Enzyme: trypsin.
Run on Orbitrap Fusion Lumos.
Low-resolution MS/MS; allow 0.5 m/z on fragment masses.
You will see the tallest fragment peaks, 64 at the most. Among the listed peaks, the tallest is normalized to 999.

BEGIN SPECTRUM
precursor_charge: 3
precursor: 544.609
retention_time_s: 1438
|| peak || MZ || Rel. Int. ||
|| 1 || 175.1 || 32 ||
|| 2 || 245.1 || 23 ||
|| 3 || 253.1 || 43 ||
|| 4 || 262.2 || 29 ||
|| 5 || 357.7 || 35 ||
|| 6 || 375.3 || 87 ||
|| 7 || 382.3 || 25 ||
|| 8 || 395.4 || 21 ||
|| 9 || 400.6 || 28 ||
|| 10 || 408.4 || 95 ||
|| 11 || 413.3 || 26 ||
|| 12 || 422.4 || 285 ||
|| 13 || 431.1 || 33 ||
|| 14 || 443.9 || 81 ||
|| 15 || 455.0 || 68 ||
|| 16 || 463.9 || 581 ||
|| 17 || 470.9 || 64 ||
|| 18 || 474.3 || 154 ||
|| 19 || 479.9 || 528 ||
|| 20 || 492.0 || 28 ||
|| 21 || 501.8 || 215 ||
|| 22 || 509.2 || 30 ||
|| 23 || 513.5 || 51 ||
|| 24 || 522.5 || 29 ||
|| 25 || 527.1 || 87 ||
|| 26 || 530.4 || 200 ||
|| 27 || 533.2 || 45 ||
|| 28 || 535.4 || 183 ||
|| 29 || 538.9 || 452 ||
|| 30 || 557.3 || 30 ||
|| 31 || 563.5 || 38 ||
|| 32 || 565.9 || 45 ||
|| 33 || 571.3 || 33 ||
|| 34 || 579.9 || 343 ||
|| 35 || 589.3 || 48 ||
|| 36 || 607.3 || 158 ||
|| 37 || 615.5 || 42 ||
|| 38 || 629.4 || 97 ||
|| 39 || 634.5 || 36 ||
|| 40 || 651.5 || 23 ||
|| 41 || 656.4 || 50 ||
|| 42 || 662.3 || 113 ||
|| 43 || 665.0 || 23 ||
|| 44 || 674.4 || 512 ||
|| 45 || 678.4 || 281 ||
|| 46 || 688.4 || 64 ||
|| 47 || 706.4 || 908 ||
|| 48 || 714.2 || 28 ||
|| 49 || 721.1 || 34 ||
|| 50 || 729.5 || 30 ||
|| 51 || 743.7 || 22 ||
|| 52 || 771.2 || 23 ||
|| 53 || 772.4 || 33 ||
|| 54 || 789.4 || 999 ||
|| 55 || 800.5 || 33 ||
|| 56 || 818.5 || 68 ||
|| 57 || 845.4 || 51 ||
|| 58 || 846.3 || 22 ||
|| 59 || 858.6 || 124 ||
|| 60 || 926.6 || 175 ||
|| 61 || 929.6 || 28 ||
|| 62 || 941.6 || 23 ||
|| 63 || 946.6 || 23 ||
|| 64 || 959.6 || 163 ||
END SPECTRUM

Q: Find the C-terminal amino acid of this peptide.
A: R = arginine.

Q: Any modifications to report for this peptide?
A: Modifications to report: none.

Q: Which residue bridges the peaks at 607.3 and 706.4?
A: Spacing 99.1 -> valine (V), residue mass 99.1.

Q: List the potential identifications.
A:
- ERGYTVHDEAVISR | 0.99

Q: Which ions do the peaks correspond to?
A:
175.1	y1
262.2	y2
375.3	y3
474.3	y4
674.4	y6
789.4	y7
395.4	y7(2+)
926.6	y8
463.9	y8(2+)
513.5	y9(2+)
501.8	y13(3+)
607.3	b5
706.4	b6
422.4	b7(2+)
479.9	b8(2+)
579.9	b10(2+)
629.4	b11(2+)
729.5	b13(2+)
656.4	y6-18
589.3	b5-18
688.4	b6-18
535.4	b9-18(2+)
678.4	a6
538.9	prec-18(3+)

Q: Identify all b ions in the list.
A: b5, b6, b7, b8, b10, b11 and b13.

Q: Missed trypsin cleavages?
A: 1 left uncut: after R2.

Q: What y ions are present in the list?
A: y1, y2, y3, y4, y6, y7, y8, y9 and y13.